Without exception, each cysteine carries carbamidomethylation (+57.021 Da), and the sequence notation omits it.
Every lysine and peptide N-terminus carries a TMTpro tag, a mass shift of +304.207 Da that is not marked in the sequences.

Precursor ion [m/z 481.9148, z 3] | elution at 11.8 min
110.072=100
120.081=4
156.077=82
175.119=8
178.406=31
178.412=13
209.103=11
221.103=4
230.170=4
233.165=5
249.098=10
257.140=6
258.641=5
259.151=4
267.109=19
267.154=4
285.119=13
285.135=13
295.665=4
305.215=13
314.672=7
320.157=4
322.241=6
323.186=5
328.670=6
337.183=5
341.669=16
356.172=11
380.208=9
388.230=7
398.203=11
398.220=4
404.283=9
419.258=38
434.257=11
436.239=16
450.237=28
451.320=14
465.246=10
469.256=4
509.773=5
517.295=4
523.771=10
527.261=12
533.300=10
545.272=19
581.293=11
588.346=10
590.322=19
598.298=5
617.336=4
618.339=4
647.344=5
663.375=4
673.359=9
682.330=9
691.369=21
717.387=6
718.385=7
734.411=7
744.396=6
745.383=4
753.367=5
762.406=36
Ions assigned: 110.072 [immonium H] | 120.081 [immonium F] | 156.077 [y1] | 209.103 [internal-AH] | 257.140 [internal-HF-CO] | 267.109 [y2-H2O] | 285.119 [y2] | 285.135 [internal-HF] | 305.215 [cleaved tag] | 341.669 [y5++] | 356.172 [internal-AHF] | 398.203 [y3] | 398.220 [internal-HFL] | 419.258 [b1] | 450.237 [b6++] | 469.256 [internal-AHFL] | 523.771 [b7++] | 527.261 [y4-H2O] | 533.300 [b2] | 545.272 [y4] | 590.322 [b3] | 663.375 [a4] | 673.359 [b4-H2O] | 682.330 [y5] | 691.369 [b4] | 734.411 [a5] | 744.396 [b5-H2O] | 745.383 [b5-NH3] | 753.367 [y6] | 762.406 [b5]
Assignment: NNGTAHFLEH (near certain, 99%)
Theoretical neutral mass: 1442.7227 Da
Intensity explained: 68%
Bonds covered: 9 of 9
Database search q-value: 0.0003
Measured neutral mass: 1442.723 Da
Stretches of unproven order: none

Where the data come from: Origin (species): Homo sapiens. The sample: strain: HCT116; material: cell lysate; extract: soluble fraction after 48-58 °C heat gradient; multiplexed treatments: water control, O-acetyl-ADP-ribose, ADP-ribose, nicotinamide, NAD, AMP (1 mM each). For digestion, trypsin was used. Acquisition: HCD on Orbitrap Fusion Lumos.